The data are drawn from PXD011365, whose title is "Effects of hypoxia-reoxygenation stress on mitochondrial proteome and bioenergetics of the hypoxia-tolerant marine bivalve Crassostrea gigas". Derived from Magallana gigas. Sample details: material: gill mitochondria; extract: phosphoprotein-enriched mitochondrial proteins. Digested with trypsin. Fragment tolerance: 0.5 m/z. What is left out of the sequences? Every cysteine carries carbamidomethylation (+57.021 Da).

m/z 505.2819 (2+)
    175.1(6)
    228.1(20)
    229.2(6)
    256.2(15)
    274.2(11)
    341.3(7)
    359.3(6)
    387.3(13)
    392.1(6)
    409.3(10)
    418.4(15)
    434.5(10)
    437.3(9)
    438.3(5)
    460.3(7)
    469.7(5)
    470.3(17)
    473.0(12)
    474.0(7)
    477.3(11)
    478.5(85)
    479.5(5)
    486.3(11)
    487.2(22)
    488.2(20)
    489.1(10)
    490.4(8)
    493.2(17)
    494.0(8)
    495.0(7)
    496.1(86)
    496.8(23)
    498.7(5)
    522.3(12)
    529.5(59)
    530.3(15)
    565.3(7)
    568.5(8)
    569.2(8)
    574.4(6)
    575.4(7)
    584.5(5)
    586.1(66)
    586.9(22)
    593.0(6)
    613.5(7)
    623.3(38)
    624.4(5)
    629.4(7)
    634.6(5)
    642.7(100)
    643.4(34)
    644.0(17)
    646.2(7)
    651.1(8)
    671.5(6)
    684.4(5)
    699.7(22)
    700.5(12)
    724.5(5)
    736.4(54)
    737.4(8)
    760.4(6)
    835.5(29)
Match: SSVLTDLFK (firm)
Formula: C46H76N10O15
Theoretical neutral mass: 1008.5492 Da
Intensity explained: 28%
Precursor neutral mass: 1008.549 Da
Matched peaks: 175.1 b2; 256.2 b3-H2O; 274.2 b3; 387.3 b4; 418.4 y7 2+; 470.3 b5-H2O; 496.1 parent-H2O 2+; 522.3 y4; 623.3 y5; 624.4 y5 isotope; 736.4 y6; 737.4 y6 isotope; 835.5 y7